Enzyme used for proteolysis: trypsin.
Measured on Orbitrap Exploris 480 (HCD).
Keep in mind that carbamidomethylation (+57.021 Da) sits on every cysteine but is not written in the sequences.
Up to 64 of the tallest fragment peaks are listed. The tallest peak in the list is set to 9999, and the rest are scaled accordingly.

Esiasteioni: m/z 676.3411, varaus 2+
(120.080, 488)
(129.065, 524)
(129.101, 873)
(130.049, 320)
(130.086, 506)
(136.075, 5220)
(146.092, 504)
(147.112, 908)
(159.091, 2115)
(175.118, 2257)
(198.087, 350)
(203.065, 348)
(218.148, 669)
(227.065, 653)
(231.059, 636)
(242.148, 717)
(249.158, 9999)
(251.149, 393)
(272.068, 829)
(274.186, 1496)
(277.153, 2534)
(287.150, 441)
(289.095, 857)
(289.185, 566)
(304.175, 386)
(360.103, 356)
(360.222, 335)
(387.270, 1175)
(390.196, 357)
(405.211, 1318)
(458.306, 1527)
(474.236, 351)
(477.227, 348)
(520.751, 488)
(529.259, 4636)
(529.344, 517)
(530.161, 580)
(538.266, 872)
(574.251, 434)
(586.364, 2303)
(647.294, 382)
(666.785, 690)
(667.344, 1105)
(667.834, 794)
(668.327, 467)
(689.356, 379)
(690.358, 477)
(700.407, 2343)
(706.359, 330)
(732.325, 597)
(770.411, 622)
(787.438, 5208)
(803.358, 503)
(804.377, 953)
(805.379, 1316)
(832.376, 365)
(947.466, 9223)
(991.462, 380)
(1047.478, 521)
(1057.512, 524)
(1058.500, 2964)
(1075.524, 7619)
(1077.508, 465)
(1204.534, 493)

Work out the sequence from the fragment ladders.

The precursor ion (m/z 676.3411, charge 2+) has a neutral mass of 1350.668 Da.

y series from the C-terminal end, starting value H2O + H+ (19.018):
y1 175.118: +156.100 = R
y2 274.186: +99.068 = V
y3 387.270: +113.084 = L/I
y4 458.306: +71.036 = A
y5 529.344: +71.038 = A
y6 586.364: +57.020 = G
y7 700.407: +114.043 = N
y8 787.438: +87.031 = S
y9 947.466: +160.028 = C(+57.02)
y10 1075.524: +128.058 = Q
MH+ minus the last y ion: 276.15 = tentatively L/I + Y, order unknown

The b ions, taken from the N-terminus, build up from a proton (1.007):
b2 277.153: +276.146 = tentatively L/I + Y, order unknown
b3 405.211: +128.058 = Q

Result: <gap 276.146>QCSNGAALVR, incomplete where a mass is shown. Read L as L or I.

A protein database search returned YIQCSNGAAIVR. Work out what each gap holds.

The gap of 276.146 is YI, calculated 276.147.
Peptide mass: 1350.671 Da (calculated).

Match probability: 0.99
Fragment assignments: [(249.16, "a2"), (947.47, "y9"), (1075.52, "y10"), (136.08, "immonium Y"), (787.44, "y8"), (529.26, "y10-H2O^2+"), (1058.50, "y10-NH3"), (277.15, "b2"), (700.41, "y7"), (586.36, "y6"), (175.12, "y1"), (458.31, "y4"), (274.19, "y2"), (405.21, "b3"), (387.27, "y3"), (538.27, "y10^2+"), (289.10, "int(QC)"), (242.15, "int(IQ)"), (770.41, "y8-NH3"), (1057.51, "y10-H2O"), (129.07, "int(GA)"), (529.34, "y5"), (474.24, "y9^2+")]